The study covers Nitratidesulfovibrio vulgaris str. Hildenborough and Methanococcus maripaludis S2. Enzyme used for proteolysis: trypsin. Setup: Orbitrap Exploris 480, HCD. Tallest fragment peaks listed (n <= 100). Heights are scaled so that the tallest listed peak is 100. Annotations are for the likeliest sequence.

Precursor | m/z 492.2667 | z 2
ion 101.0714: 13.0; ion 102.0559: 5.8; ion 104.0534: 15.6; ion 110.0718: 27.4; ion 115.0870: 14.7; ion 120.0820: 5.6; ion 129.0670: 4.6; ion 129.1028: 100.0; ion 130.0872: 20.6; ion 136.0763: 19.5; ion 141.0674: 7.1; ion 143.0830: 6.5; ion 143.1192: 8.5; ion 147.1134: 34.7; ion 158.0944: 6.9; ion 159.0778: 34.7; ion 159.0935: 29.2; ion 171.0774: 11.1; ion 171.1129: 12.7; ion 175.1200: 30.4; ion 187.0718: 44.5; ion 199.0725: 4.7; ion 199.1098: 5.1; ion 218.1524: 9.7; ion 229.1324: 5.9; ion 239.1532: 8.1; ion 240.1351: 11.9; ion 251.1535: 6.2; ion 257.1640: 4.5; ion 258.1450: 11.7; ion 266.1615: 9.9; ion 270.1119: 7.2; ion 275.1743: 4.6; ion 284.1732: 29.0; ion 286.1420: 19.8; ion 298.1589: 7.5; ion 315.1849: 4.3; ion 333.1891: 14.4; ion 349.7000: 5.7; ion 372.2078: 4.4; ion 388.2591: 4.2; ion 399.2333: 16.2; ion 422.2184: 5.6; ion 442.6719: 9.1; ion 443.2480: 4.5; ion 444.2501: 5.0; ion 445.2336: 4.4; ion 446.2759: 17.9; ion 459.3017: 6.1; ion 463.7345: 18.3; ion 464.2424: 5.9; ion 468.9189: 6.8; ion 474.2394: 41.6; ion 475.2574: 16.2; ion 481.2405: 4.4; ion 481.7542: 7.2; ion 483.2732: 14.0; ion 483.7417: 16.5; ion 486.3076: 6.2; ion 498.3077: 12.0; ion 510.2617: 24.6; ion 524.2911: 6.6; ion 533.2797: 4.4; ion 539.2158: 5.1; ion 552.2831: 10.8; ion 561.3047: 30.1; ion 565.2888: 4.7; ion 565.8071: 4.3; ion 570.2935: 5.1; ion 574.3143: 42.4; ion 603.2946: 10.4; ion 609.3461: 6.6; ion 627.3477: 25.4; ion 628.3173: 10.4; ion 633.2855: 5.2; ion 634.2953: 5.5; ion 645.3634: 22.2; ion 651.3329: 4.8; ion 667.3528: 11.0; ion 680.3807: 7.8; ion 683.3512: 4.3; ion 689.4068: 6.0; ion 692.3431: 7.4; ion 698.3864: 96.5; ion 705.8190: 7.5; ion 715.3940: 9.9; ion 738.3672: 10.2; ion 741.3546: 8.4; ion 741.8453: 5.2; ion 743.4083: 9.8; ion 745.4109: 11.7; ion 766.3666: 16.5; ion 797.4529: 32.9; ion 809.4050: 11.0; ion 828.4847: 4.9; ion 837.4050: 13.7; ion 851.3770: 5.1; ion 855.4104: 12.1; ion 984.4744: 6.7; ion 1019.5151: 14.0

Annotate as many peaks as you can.
102.0559: imm E, 110.0718: imm H, 129.1028: y1-H2O, 130.0872: y1-NH3, 147.1134: y1, 159.0778: a2, 187.0718: b2, 258.1450: a3, 266.1615: y2-H2O, 284.1732: y2, 286.1420: b3, 349.7000: y6²⁺, 399.2333: y7²⁺, 481.2405: internal ETIH, 483.7417: p-NH3²⁺, 498.3077: y4, 609.3461: y5-H2O, 627.3477: y5, 680.3807: y6-H2O, 698.3864: y6, 797.4529: y7, 837.4050: b8

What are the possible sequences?
DAVAETIHK 0.99